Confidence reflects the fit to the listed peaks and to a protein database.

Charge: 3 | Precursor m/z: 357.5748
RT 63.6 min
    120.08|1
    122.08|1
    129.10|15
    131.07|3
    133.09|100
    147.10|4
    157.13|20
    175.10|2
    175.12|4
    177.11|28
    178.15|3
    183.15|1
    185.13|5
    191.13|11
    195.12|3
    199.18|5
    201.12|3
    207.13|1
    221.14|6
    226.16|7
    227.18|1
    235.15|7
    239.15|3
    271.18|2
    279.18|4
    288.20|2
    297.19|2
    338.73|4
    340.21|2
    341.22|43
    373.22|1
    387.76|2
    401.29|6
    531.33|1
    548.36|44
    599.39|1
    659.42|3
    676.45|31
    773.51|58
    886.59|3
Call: ALLPKFLLR (very high)
Elemental formula: C53H91N13O10
Calculated mass: 1069.7012 Da
Intensity explained: 45%
Backbone bonds with an ion: 7 of 8
Species: Homo sapiens
Annotated peaks:
    120.08|1 = immonium F
    122.08|1 = unassigned
    129.10|15 = unassigned
    131.07|3 = unassigned
    133.09|100 = unassigned
    147.10|4 = unassigned
    157.13|20 = a2
    175.10|2 = unassigned
    175.12|4 = y1
    177.11|28 = unassigned
    178.15|3 = unassigned
    183.15|1 = unassigned
    185.13|5 = b2
    191.13|11 = unassigned
    195.12|3 = unassigned
    199.18|5 = int. LL-CO
    201.12|3 = unassigned
    207.13|1 = unassigned
    221.14|6 = unassigned
    226.16|7 = int. PK
    227.18|1 = int. LL
    235.15|7 = unassigned
    239.15|3 = unassigned
    271.18|2 = y2-NH3
    279.18|4 = unassigned
    288.20|2 = y2
    297.19|2 = unassigned
    338.73|4 = y5 2+
    340.21|2 = unassigned
    341.22|43 = unassigned
    373.22|1 = int. PKF
    387.76|2 = unassigned
    401.29|6 = y3
    531.33|1 = y4-NH3
    548.36|44 = y4
    599.39|1 = int. PKFLL
    659.42|3 = y5-NH3
    676.45|31 = y5
    773.51|58 = y6
    886.59|3 = y7

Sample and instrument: Sample source (organism): Homo sapiens. Experimental condition: strain: ECN90 beta-cell line; material: pancreatic beta cells; treatment: interferon-alpha; fraction: even HPLC fractions pool. The peptides were not produced by a protease digestion step. The mass spectrometer used for acquisition was Q Exactive HF.